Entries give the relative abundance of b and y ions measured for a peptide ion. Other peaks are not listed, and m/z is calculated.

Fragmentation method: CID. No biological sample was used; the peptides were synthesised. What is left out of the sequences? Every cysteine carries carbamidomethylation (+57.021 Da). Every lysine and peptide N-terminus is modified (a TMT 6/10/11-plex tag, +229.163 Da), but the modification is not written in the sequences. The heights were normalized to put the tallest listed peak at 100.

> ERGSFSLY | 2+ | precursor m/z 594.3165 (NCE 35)
182.081 7 y1
295.165 11 y2
330.187 7 b4++
359.213 8 b1
382.197 3 y3
403.722 7 b5++
447.238 54 b6++
503.780 100 b7++
515.314 9 b2
529.266 6 y4
572.335 7 b3
659.367 4 b4
806.436 7 b5
829.420 9 y7
893.468 18 b6
1006.552 15 b7

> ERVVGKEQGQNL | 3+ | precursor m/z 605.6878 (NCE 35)
246.145 6 y2
258.161 11 b2++
359.213 11 b1
515.314 44 b2
559.283 11 y5
564.369 28 b6++
614.382 11 b3
628.890 100 b7++
692.919 28 b8++
713.451 28 b4
721.430 28 b9++
728.925 17 y11++
785.459 83 b10++
842.481 39 b11++
1102.605 6 y8

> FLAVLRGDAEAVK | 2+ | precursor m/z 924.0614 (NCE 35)
376.276 41 y1
377.239 16 b1
475.344 12 y2
490.323 15 b2
546.381 31 y3
551.335 2 b8++
561.360 25 b3
586.853 1 b9++
594.351 2 y9++
643.885 2 y10++
651.374 10 b10++
660.428 23 b4
675.424 7 y4
679.404 4 y11++
686.893 13 b11++
735.946 7 y12++
736.427 13 b12++
746.461 93 y5
773.512 14 b5
861.488 7 y6
929.613 8 b6
986.635 4 b7
1074.610 6 y8
1101.662 100 b8
1172.699 6 b9
1187.695 9 y9
1286.763 6 y10
1301.741 31 b10
1357.800 9 y11
1372.779 12 b11
1470.884 9 y12
1471.847 31 b12

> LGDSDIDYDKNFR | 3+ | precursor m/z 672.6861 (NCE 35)
322.187 1 y2
343.254 3 b1
397.248 40 y4++
400.276 2 b2
436.230 1 y3
454.761 1 y5++
515.303 26 b3
536.293 100 y6++
593.806 5 y7++
602.335 3 b4
650.348 95 y8++
707.862 1 y9++
717.362 43 b5
751.378 35 y10++
790.914 5 b10++
793.488 3 y4
808.891 3 y11++
830.446 3 b6
837.402 10 y12++
847.935 6 b11++
908.515 2 y5
921.470 16 b12++
945.473 38 b7
1071.578 2 y6
1223.563 9 b9

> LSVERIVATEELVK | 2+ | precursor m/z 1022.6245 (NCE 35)
343.254 9 b1
376.276 100 y1
430.286 9 b2
475.344 30 y2
529.355 9 b3
549.348 4 b8++
588.428 52 y3
599.871 4 b9++
658.397 26 b4
664.393 13 b10++
693.930 65 y10++
717.471 39 y4
728.914 43 b11++
758.451 9 y11++
785.456 52 b12++
807.985 13 y12++
814.498 22 b5
834.990 30 b13++
846.513 26 y5
851.501 22 y13++
927.582 48 b6
947.561 43 y6
1026.651 9 b7
1097.688 22 b8
1117.667 26 y8
1198.736 13 b9
1230.751 35 y9
1327.778 39 b10
1386.852 22 y10
1456.821 52 b11
1569.905 30 b12
1668.973 74 b13
1701.995 4 y13

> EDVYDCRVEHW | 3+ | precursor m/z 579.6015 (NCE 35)
205.097 6 y1
342.156 13 y2
359.213 2 b1
363.688 1 y5++
443.703 62 y6++
471.199 3 y3
474.240 22 b2
501.217 10 y7++
570.267 11 y4
573.308 30 b3
584.269 3 b7++
632.282 22 y9++
633.803 9 b8++
689.796 3 y10++
698.324 51 b9++
726.368 1 y5
736.371 4 b4
766.854 100 b10++
851.398 51 b5
1001.426 4 y7

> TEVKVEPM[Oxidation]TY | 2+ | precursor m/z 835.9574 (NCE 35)
283.129 2 y2
331.218 2 b1
430.164 4 y3
460.260 14 b2
508.331 13 b5++
527.217 32 y4
559.329 12 b3
572.853 78 b6++
621.379 16 b7++
656.260 2 y5
670.852 2 y9++
694.897 57 b8++
745.420 39 b9++
755.328 2 y6
916.587 13 b4
1015.655 21 b5
1112.586 5 y7
1144.698 100 b6
1211.654 6 y8
1241.751 2 b7
1340.697 2 y9

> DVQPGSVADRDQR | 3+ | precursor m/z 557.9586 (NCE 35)
287.656 4 y4++
303.178 40 y2
345.197 2 b1
572.324 4 b3
664.339 2 y12++
685.349 100 b11++
749.378 3 b12++
1098.563 3 b9

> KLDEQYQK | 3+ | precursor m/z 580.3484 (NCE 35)
294.218 4 b1++
350.760 3 b2++
376.276 20 y1
408.273 100 b3++
472.794 35 b4++
504.334 23 y2
520.267 1 y6++
536.824 25 b5++
587.428 1 b1
618.355 11 b6++
667.398 16 y3
682.385 9 b7++
700.512 6 b2
795.456 8 y4
815.539 8 b3
924.499 30 y5
944.582 3 b4
1039.526 2 y6
1072.640 2 b5
1152.610 1 y7

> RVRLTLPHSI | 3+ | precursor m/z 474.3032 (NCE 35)
219.134 12 y2
321.224 2 b3++
356.193 29 y3
377.766 2 b4++
428.290 3 b5++
453.246 17 y4
485.340 18 b2
533.358 22 b7++
601.888 100 b8++
645.404 9 b9++

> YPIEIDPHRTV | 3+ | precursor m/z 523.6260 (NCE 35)
256.651 8 y4++
305.177 100 y5++
362.690 3 y6++
375.235 8 y3
393.234 10 b1
419.233 15 y7++
483.754 2 y8++
490.286 12 b2
512.294 13 y4
588.822 2 y10++
597.821 3 b8++
603.370 18 b3
609.347 42 y5
675.872 7 b9++
724.374 14 y6
726.396 4 b10++
732.413 43 b4
837.458 5 y7
845.497 5 b5
960.524 34 b6
966.500 2 y8

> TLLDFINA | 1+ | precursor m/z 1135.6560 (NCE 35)
331.218 2 b1
444.302 10 b2
557.386 16 b3
672.413 100 b4
819.481 80 b5
932.565 100 b6
1046.608 49 b7

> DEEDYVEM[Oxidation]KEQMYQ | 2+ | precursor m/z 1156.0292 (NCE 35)
345.197 9 b1
474.240 9 b2
603.282 18 b3
718.309 100 b4
871.913 18 b10++
881.373 27 b5
935.943 27 b11++
980.441 36 b6
1001.463 45 b12++
1055.539 9 y6
1082.995 100 b13++
1109.484 45 b7
1202.575 18 y7
1331.617 9 y8
1593.749 36 y10

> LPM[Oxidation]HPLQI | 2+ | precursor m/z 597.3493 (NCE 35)
260.160 6 y2
343.254 6 b1
362.704 8 b4++
411.231 4 b5++
467.773 33 b6++
470.297 25 y4
531.802 100 b7++
587.342 8 b3
724.401 42 b4
851.444 6 y7
934.538 12 b6